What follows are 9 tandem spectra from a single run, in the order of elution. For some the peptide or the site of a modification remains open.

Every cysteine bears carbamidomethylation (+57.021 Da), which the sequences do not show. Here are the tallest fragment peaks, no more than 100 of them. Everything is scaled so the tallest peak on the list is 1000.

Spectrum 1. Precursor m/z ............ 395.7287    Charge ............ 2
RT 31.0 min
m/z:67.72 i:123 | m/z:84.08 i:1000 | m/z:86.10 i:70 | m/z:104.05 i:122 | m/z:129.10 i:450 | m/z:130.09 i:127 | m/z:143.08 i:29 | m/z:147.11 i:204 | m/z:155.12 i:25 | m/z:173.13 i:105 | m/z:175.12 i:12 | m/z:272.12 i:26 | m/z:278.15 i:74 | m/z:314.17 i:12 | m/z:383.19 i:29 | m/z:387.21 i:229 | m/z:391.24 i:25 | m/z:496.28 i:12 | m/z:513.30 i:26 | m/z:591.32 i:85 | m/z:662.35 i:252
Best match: KAAEIMK [confident]
Ions assigned:
147.11: y1
278.15: y2
391.24: y3
591.32: y5
662.35: y6
513.30: b5
129.10: y1-H2O
130.09: y1-NH3
383.19: b4-NH3
496.28: b5-NH3
387.21: precursor-NH3(2+)
143.08: int(AA)
272.12: int(AAE)
314.17: int(AEI)
84.08: K-NH3 immonium
86.10: L/I immonium
104.05: M immonium

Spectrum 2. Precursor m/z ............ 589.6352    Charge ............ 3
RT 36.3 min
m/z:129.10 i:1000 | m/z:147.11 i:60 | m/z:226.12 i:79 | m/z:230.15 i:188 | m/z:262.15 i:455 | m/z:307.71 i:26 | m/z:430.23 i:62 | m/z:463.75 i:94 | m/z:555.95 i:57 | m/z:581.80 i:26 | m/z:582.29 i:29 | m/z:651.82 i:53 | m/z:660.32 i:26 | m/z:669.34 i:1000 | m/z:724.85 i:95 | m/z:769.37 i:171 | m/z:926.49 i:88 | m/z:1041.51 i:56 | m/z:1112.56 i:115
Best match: TKAEPQADGSYKVSGTK [fairly confident]
Ions assigned:
147.11: y1
926.49: y9
463.75: y9(2+)
1041.51: y10
1112.56: y11
669.34: y13(2+)
769.37: y15(2+)
555.95: y16(3+)
230.15: b2
430.23: b4
129.10: y1-H2O
660.32: y13-H2O(2+)
724.85: y14-H2O(2+)
226.12: int(PQ)

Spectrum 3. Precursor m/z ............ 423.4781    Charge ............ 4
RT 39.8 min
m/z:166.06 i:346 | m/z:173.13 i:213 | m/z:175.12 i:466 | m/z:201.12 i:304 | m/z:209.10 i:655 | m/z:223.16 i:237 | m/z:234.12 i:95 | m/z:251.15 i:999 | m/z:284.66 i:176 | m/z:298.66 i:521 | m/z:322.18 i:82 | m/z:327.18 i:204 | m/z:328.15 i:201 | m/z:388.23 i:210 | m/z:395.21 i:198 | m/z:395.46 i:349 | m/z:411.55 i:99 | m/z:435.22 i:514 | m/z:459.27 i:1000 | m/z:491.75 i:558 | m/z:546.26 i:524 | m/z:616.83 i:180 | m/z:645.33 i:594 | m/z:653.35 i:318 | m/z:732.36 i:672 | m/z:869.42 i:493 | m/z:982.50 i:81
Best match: LHAHHLLSEGHANVR [confident]
Ions assigned:
175.12: y1
388.23: y3
459.27: y4
653.35: y6
327.18: y6(2+)
869.42: y8
435.22: y8(2+)
982.50: y9
491.75: y9(2+)
616.83: y11(2+)
395.21: y14(4+)
251.15: b2
322.18: b3
298.66: b5(2+)
411.55: b11(3+)
223.16: a2
173.13: int(LS-CO)
201.12: int(LS)
209.10: int(HA)
395.46: y14(4+)+i

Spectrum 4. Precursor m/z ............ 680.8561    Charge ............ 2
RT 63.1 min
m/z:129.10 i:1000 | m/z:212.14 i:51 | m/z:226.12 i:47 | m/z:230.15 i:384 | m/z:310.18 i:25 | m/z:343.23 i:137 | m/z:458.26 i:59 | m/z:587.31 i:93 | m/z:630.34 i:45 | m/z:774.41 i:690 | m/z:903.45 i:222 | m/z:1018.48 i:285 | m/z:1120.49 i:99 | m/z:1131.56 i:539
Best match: TKLDEPSITSNR [leaning]; or TKIDEPSITSNR [doubtful]
Leucine and isoleucine cannot be told apart here.
Ions assigned for the first candidate:
774.41: y7
903.45: y8
1018.48: y9
1131.56: y10
630.34: y11(2+)
230.15: b2
343.23: b3
458.26: b4
587.31: b5
212.14: b2-H2O

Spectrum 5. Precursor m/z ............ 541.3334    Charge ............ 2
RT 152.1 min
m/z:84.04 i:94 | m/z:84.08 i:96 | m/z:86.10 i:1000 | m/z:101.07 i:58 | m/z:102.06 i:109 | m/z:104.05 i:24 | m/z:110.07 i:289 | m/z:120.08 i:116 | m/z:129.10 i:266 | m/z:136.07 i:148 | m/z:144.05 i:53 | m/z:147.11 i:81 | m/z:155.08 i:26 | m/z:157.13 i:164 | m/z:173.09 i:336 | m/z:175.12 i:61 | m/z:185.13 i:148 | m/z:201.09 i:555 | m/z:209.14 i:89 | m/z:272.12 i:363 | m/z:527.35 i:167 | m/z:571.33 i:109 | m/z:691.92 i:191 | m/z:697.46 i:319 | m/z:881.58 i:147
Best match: AEALGLPVLAK [confident]
Ions assigned:
147.11: y1
527.35: y5
697.46: y7
881.58: y9
201.09: b2
272.12: b3
129.10: y1-H2O
173.09: a2
157.13: int(AL-CO)
185.13: int(AL)
84.04: E-H2O immonium
84.08: K-NH3 immonium
86.10: L/I immonium
102.06: E immonium

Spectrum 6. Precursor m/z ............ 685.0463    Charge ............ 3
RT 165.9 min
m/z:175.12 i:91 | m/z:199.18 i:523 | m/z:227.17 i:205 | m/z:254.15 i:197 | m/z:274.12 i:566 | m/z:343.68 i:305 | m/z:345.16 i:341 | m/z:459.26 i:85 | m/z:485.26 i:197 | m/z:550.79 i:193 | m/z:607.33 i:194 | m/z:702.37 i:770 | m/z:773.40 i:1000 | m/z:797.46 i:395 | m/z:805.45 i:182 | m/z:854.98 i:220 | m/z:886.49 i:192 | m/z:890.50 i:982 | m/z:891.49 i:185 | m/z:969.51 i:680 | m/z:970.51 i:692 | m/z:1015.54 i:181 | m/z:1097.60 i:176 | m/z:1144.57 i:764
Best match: LCAVQLASLKGDLPGNLQR [fairly confident]
Ions assigned:
175.12: y1
797.46: y7
969.51: y9
485.26: y9(2+)
1097.60: y10
805.45: y15(2+)
854.98: y16(2+)
890.50: y17(2+)
970.51: y18(2+)
274.12: b2
345.16: b3

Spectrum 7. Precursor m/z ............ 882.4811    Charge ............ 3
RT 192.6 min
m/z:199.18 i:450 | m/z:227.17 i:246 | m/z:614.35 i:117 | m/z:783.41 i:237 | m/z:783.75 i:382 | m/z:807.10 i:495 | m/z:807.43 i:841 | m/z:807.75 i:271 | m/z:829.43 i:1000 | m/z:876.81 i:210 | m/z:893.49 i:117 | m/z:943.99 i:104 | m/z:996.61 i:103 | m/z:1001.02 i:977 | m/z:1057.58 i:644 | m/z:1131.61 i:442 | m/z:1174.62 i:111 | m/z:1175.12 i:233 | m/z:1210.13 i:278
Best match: IIASFINTKPEAVAASLRENMTIR [fairly confident]
Ions assigned:
829.43: y15(2+)
893.49: y16(2+)
943.99: y17(2+)
1001.02: y18(2+)
1057.58: y19(2+)
1174.62: y21(2+)
783.41: y21(3+)
1210.13: y22(2+)
807.10: y22(3+)
227.17: b2
807.43: b16(2+)
199.18: a2
876.81: precursor-NH3(3+)
783.75: y21(3+)+i
1175.12: y21(2+)+i

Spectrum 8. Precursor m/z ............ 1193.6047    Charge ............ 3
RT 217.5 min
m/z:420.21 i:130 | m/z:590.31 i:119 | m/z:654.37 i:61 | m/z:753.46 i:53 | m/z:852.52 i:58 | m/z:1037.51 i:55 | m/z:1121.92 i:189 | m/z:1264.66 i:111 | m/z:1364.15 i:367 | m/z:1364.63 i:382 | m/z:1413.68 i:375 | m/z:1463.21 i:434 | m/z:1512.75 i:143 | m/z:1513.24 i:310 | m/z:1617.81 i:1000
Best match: TDKPIVVVGSMRPGTAMSADGMLNLYNAVAVASDK [fairly confident]
Ions assigned:
420.21: y4
590.31: y6
1037.51: y10
1264.66: y12
1364.15: y27(2+)
1413.68: y28(2+)
1463.21: y29(2+)
1512.75: y30(2+)
1617.81: y32(2+)
654.37: b6
753.46: b7
852.52: b8

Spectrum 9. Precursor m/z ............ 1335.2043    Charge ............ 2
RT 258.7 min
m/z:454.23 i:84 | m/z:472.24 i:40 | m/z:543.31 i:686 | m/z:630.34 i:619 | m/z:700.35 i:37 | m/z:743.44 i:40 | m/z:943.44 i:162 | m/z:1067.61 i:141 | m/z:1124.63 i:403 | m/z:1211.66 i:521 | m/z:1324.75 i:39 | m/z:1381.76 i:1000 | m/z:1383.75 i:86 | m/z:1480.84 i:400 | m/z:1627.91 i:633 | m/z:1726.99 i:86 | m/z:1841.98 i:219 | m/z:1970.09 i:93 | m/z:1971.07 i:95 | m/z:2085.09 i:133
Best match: TLADALDGADVFVGLSGPNLLSPEGLK [confident]
Ions assigned:
543.31: y5
630.34: y6
743.44: y7
1067.61: y10
1124.63: y11
1211.66: y12
1324.75: y13
1381.76: y14
1480.84: y15
1627.91: y16
1726.99: y17
1841.98: y18
1970.09: y20
2085.09: y21
472.24: b5
700.35: b7
943.44: b10
454.23: b5-H2O

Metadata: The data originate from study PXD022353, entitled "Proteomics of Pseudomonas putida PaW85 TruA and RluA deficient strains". Taxon: Pseudomonas putida KT2440. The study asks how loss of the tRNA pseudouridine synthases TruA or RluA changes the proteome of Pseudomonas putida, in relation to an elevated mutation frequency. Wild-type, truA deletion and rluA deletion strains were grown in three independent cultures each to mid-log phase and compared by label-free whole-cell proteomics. Sample conditions: strain: PaW85 (KT2440 isogenic); material: whole cells; genotype: truA deletion; medium: M9 glucose + casamino acids; time: mid-log phase. The protease used was trypsin. Instrument = LTQ Orbitrap XL.